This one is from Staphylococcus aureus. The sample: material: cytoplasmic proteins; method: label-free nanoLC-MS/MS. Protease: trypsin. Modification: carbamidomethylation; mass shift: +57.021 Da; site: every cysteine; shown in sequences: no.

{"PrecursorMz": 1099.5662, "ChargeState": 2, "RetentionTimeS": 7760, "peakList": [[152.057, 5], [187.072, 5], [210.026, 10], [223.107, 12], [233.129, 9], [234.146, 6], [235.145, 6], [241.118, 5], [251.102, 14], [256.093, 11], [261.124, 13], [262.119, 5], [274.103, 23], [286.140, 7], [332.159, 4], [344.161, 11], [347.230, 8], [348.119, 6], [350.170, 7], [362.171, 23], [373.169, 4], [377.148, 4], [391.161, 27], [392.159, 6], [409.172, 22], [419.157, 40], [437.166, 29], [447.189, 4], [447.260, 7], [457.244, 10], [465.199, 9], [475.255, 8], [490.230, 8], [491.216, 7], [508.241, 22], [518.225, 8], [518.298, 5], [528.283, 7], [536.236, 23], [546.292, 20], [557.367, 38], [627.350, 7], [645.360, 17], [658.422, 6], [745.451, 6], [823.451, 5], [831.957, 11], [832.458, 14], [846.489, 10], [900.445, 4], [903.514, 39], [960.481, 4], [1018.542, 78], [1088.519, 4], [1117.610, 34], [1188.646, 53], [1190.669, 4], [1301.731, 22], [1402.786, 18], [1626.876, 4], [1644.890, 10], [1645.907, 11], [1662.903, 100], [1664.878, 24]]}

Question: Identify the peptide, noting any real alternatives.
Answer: ADSYVPYTIAVN(+0.98)GTSTPILSK, 99%

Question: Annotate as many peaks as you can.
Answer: 187.072 [b2] | 223.107 [internal SY-CO] | 233.129 [internal PY-CO] | 234.146 [y2] | 251.102 [internal SY] | 256.093 [b3-H2O] | 261.124 [internal PY] | 274.103 [b3] | 286.140 [internal AVN(+0.98)] | 332.159 [internal SYV-H2O] | 344.161 [internal PYT-H2O] | 347.230 [y3] | 350.170 [internal SYV] | 362.171 [internal PYT] | 373.169 [internal VN(+0.98)GT] | 409.172 [a4] | 419.157 [b4-H2O] | 437.166 [b4] | 465.199 [internal DSYV] | 475.255 [internal PYTI] | 508.241 [a5] | 518.225 [b5-H2O] | 536.236 [b5] | 546.292 [internal PYTIA] | 557.367 [y5] | 645.360 [internal PYTIAV] | 658.422 [y6] | 745.451 [y7] | 823.451 [y16-NH3(2+)] | 831.957 [y16(2+)] | 832.458 [y16(2+) 13C] | 846.489 [y8] | 903.514 [y9] | 1018.542 [y10] | 1117.610 [y11] | 1188.646 [y12] | 1301.731 [y13] | 1402.786 [y14] | 1644.890 [y16-H2O] | 1645.907 [y16-H2O 13C] | 1662.903 [y16]

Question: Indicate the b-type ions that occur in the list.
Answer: b2, b3, b4 and b5.

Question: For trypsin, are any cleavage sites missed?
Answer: Zero missed sites.

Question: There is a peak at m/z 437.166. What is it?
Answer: Identity of m/z 437.166: b4 - the first 4 residues (ADSY), charge 1+.

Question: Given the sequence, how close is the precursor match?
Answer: Taking 1099.5650 as the calculated m/z, the error equals +1.1 ppm.